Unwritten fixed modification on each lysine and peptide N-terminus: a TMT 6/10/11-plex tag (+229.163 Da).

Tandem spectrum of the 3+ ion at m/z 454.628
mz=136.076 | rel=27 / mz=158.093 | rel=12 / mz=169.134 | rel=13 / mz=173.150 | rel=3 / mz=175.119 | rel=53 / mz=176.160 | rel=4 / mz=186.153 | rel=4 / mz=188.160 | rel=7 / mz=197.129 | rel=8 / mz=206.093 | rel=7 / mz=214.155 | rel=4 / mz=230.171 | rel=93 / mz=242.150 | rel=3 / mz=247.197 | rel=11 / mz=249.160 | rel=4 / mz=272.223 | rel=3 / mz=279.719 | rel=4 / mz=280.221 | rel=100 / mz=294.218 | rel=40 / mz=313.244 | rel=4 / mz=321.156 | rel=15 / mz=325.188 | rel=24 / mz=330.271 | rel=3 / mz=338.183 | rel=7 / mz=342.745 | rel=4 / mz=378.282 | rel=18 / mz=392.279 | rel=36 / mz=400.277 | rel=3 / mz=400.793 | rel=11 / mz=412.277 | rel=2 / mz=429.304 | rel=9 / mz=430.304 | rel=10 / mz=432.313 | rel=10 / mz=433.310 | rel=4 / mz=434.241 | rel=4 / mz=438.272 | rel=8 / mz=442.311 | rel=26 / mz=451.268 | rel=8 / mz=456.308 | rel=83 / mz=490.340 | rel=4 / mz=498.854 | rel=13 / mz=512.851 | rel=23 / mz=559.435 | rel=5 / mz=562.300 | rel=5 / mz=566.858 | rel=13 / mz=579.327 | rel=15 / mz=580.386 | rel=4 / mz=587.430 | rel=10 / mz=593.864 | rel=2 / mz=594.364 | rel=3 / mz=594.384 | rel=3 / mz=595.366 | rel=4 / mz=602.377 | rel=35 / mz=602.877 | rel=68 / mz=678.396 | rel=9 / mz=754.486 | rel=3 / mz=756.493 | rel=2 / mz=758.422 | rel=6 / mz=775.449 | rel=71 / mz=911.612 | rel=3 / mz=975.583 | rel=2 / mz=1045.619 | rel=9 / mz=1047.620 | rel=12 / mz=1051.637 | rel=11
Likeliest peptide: KPVQLYR, near certain, 99%
Monoisotopic mass: 1360.8597 Da
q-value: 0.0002
Taxon: Drosophila melanogaster
Peak labels: 230.171 = tag ion, 456.308 = b(4)(2+), 775.449 = y(6), 175.119 = y(1), 294.218 = b(1)(2+), 392.279 = b(3)(2+), 136.076 = imm(Y), 325.188 = PVQ internal, 512.851 = b(5)(2+), 321.156 = y(2)-NH3, 579.327 = y(4), 169.134 = PV-CO internal, 158.093 = y(1)-NH3, 587.430 = b(1), 678.396 = y(5), 438.272 = PVQL internal, 197.129 = PV internal, 451.268 = y(3), 338.183 = y(2), 758.422 = y(6)-NH3, 559.435 = a(1), 562.300 = y(4)-NH3, 342.745 = b(2)(2+), 214.155 = QL-CO internal, 434.241 = y(3)-NH3, 911.612 = b(4), 242.150 = QL internal, 594.384 = b(6)(2+)

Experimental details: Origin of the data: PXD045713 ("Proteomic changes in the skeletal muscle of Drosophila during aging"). Species sampled: Drosophila melanogaster. Sample details: run type: fraction series; strain: w1118; material: thorax (skeletal muscle), male; mixed conditions: age 1 week and 8 weeks; fraction: 12. Proteins were cut into peptides with trypsin. Fragment spectra were generated by HCD and measured on Orbitrap Fusion.